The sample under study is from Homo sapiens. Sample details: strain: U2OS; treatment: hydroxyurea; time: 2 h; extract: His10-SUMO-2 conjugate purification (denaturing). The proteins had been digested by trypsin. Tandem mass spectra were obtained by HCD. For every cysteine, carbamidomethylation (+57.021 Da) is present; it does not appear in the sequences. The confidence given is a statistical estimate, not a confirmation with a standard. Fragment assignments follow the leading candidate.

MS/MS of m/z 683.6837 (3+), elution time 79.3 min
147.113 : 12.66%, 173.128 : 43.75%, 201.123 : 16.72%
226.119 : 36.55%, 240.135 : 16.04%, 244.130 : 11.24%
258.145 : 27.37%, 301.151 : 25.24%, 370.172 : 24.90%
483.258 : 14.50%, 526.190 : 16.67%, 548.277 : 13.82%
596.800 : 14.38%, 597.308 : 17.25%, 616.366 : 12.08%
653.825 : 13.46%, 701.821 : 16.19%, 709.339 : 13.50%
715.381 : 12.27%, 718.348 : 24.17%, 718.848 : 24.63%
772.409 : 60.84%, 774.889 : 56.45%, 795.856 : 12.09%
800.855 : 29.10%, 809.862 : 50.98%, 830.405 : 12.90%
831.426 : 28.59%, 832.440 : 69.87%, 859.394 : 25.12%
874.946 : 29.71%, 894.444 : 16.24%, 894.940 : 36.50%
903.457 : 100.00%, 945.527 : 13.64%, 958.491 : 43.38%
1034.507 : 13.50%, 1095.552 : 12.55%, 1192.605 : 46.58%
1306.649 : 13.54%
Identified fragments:
147.113  y1
715.381  y5
772.409  y6
958.491  y7
1095.552  y8
548.277  y8^2
1192.605  y9
596.800  y9^2
1306.649  y10
653.825  y10^2
718.348  y11^2
774.889  y12^2
831.426  y13^2
874.946  y14^2
903.457  y15^2
244.130  b2
301.151  b3
709.339  y11-H2O^2
894.444  y15-H2O^2
894.940  y15-NH3^2
226.119  b2-H2O
370.172  b4-H2O
483.258  b5-H2O
173.128  int. SL-CO
201.123  int. SL
240.135  int. IGS-H2O
258.145  int. IGS
718.848  y11^2+i
Ranked matches:
1. [Carbamyl]-SIGSLLENPHWGPWERK - 99%
PTMs: carbamylation on the N-terminus
Precursor mass error: +3.2 ppm
Backbone bonds with an ion: 12 of 16
Protein: Transcription factor 20 (TCF20, Q9UGU0)
Species: Homo sapiens
Observed mass: 2048.029 Da
Order not fixed by the main ion series: S1-I2, P13-R16